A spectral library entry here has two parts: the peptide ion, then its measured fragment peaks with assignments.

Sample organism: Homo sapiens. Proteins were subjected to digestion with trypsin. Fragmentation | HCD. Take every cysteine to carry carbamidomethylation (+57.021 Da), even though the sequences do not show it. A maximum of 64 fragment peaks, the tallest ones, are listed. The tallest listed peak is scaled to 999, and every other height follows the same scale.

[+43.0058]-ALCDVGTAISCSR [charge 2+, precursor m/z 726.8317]
- 101.071/77
- 102.056/39
- 110.072/37
- 112.087/68 Imm-R-NH3
- 115.051/77 b1
- 120.081/283
- 129.103/315 internal VG-CO
- 130.087/61
- 131.118/104
- 133.043/334 Imm-C(cam)
- 136.076/302
- 147.113/105
- 157.097/31 internal VG
- 157.134/138 internal AI-CO
- 158.092/40 y1-NH3
- 159.092/80
- 175.086/31
- 175.119/424 y1
- 183.150/32
- 185.129/94 internal AI
- 201.123/40 internal IS
- 228.134/302 b2
- 230.059/70 internal SC-H2O
- 234.263/37
- 245.125/71 y2-NH3
- 245.160/109
- 248.070/36 internal SC
- 262.151/204 y2
- 274.122/105 internal LC
- 276.065/530 internal CD
- 290.150/236
- 298.139/135
- 321.157/141
- 345.158/70
- 347.138/36
- 375.132/87 internal CDV
- 389.099/34
- 389.148/483 internal LCD
- 389.217/48
- 405.154/35 y3-NH3
- 412.181/34
- 422.183/78 y3
- 460.179/114
- 492.187/31 y4-NH3
- 503.191/171 b4
- 509.212/419 y4
- 622.298/254 y5
- 656.366/31
- 683.387/280
- 693.336/287 y6
- 696.384/40
- 709.361/87
- 760.374/34
- 794.376/176 y7
- 795.361/34
- 833.394/129 y8-H2O
- 834.383/99 y8-NH3
- 835.397/37
- 851.403/999 y8
- 853.395/82
- 950.473/308 y9
- 1065.497/266 y10
- 1225.533/129 y11
- 1226.515/31
Est. probability: 0.99

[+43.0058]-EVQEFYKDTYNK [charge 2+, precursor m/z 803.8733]
- 117.102/34
- 120.080/110 Imm-F
- 129.102/459 y1-H2O
- 130.086/121 y1-NH3
- 136.061/42
- 136.076/249 Imm-Y
- 145.061/215 a1
- 147.112/106 y1
- 152.056/142
- 173.042/37
- 173.056/999 b1
- 183.113/37
- 201.123/115
- 209.091/63
- 211.107/53
- 226.118/148
- 227.102/55
- 228.134/232 internal VQ
- 234.710/47
- 241.081/67
- 243.108/108
- 244.128/145 a2
- 249.122/29
- 258.107/173 internal QE
- 261.155/233 y2
- 265.118/32 internal TY
- 272.123/296 b2
- 292.165/48 internal YK
- 300.131/109
- 339.166/57 internal VQE-H2O
- 357.176/100 internal VQE
- 383.158/42 b3-NH3
- 400.181/53 b3
- 407.192/27 y3-NH3
- 424.219/50 y3
- 435.747/28
- 490.230/49
- 499.274/26
- 504.247/26 internal VQEF
- 508.240/39 y4-NH3
- 525.267/148 y4
- 529.225/115 b4
- 561.559/26
- 596.774/28
- 640.290/98 y5
- 659.806/52 y10-NH3^2
- 674.317/36
- 691.332/116
- 708.309/40
- 719.328/54
- 725.398/52
- 768.386/152 y6
- 787.388/101
- 788.370/30
- 794.343/48
- 845.370/39
- 914.430/34 y7-NH3
- 924.484/42
- 931.449/129 y7
- 1061.479/37 y8-NH3
- 1078.520/163 y8
- 1193.632/56
- 1207.565/148 y9
- 1318.601/107 y10-NH3
Est. probability: 0.99

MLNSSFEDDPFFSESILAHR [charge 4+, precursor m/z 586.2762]
- 110.644/76
- 110.925/43
- 120.081/999 Imm-F
- 120.087/63
- 122.298/45
- 128.944/48
- 136.076/129
- 136.462/57
- 142.260/62
- 158.722/49
- 175.119/185 y1
- 185.057/63
- 217.136/743 a2
- 227.067/86
- 231.061/78 internal DD
- 245.130/409 b2
- 274.014/108
- 284.010/107
- 312.178/94 y2
- 365.914/79
- 383.215/351 y3
- 496.299/596 y4
- 515.231/100 b5-H2O
- 530.787/102
- 564.880/97
- 602.501/97
- 609.382/131 y5
- 652.846/315
- 696.417/354 y6
- 743.426/106
- 825.456/168 y7
- 912.493/438 y8
- 1059.568/181 y9
- 1060.550/124
- 1417.870/104
- 2160.568/106
Est. probability: 0.99

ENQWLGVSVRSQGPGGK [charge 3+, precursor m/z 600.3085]
- 101.071/92 Imm-Q
- 102.055/86 a1
- 110.071/66
- 120.080/56
- 129.102/101 y1-H2O
- 147.113/84 y1
- 159.091/98 Imm-W
- 166.061/111
- 204.134/45 y2
- 209.055/51
- 213.085/31
- 216.098/42 a2
- 223.155/67
- 226.083/110 b2-H2O
- 234.123/67
- 243.109/95 internal NQ
- 244.093/74 b2
- 244.166/38
- 251.150/165
- 261.119/33
- 272.176/65
- 276.155/35
- 287.149/39
- 337.115/37
- 354.140/127 b3-H2O
- 358.207/56 y4
- 365.195/34
- 372.152/93 b3
- 415.229/37 y5
- 429.187/26 internal NQW
- 478.173/40
- 486.765/109 y10^2
- 495.199/61
- 496.182/38
- 512.226/33
- 513.213/27
- 513.280/112
- 523.200/35
- 536.298/54 y11^2
- 540.221/57 b4-H2O
- 543.289/200 y6
- 564.809/999 y12^2
- 582.955/38
- 588.963/72
- 591.796/25
- 594.632/42 precursor-NH3^3
- 621.352/665 y13^2
- 682.368/36
- 687.402/33
- 705.372/34
- 705.880/74 y14-NH3^2
- 714.391/443 y14^2
- 769.420/57 y15-H2O^2
- 769.912/114 y15-NH3^2
- 778.420/147 y15^2
- 783.413/34
- 787.659/28
- 834.464/36
- 948.512/128
- 972.524/78 y10
- 1128.608/89 y12
- 1241.703/42 y13
- 1714.566/35
- 1807.763/34
Est. probability: 0.99

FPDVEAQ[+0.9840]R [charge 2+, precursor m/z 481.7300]
- 120.081/466 Imm-F
- 129.103/70
- 130.087/38
- 147.113/85
- 150.004/204
- 171.149/20
- 173.075/52
- 175.119/133 y1
- 183.150/47
- 185.092/91 internal PD-CO
- 187.108/46
- 211.145/82
- 212.103/33
- 213.087/300 internal PD
- 217.134/173 a2
- 231.062/70
- 245.129/83 b2
- 248.161/113
- 249.073/347
- 251.069/36
- 259.057/31
- 274.031/69
- 277.068/151
- 278.153/56
- 279.156/67
- 280.149/41
- 286.194/20
- 304.162/29 y2
- 307.178/22
- 308.160/28
- 312.156/76 internal PDV
- 324.229/44
- 325.188/128
- 358.171/20 y3-NH3
- 360.155/73 b3
- 361.245/150
- 371.085/49
- 375.199/180 y3
- 391.111/27
- 399.194/34 y7-H2O^2
- 407.706/36
- 408.199/999 y7^2
- 425.276/25
- 431.229/33
- 438.271/63
- 441.198/41 internal PDVE
- 456.173/41
- 474.327/28
- 484.170/77
- 486.232/37 y4-H2O
- 504.242/311 y4
- 571.382/291
- 602.328/20
- 603.311/489 y5
- 667.418/25
- 668.402/33
- 685.425/318
- 701.310/28 y6-NH3
- 717.353/38
- 718.337/948 y6
- 815.390/362 y7
- 844.407/142
- 862.416/124
- 873.389/35
Est. probability: 0.90